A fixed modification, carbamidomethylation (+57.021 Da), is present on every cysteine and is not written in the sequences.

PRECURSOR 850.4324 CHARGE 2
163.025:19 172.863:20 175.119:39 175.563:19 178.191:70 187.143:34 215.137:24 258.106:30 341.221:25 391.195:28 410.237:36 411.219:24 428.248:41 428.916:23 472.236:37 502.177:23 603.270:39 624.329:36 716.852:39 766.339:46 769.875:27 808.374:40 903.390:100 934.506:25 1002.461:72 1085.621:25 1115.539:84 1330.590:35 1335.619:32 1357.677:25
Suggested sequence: TLQEILVHYPDSER - very high
Mods: none | Elemental formula: C75H118N20O25 | Calculated mass: 1698.8577 Da | Matched intensity: 50% | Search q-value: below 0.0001 | Protein's organism: Homo sapiens
Peak assignments:
163.025:19[none] 172.863:20[none] 175.119:39[y(1)] 175.563:19[none] 178.191:70[none] 187.143:34[a(2)] 215.137:24[b(2)] 258.106:30[int(QE)] 341.221:25[none] 391.195:28[y(3)] 410.237:36[none] 411.219:24[none] 428.248:41[none] 428.916:23[none] 472.236:37[b(4)] 502.177:23[none] 603.270:39[y(5)] 624.329:36[none] 716.852:39[none] 766.339:46[y(6)] 769.875:27[none] 808.374:40[none] 903.390:100[y(7)] 934.506:25[none] 1002.461:72[y(8)] 1085.621:25[none] 1115.539:84[y(9)] 1330.590:35[none] 1335.619:32[none] 1357.677:25[y(11)]

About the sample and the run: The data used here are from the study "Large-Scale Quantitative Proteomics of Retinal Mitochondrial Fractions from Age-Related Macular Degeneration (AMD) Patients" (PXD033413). The sample derives from Homo sapiens. Conditions of this sample: material: retinal pigment epithelium, organelle-enriched fraction; clinical group: early AMD (Minnesota Grading System stage 2). Enzyme used for proteolysis: trypsin. Analysis was carried out on Orbitrap Fusion Lumos.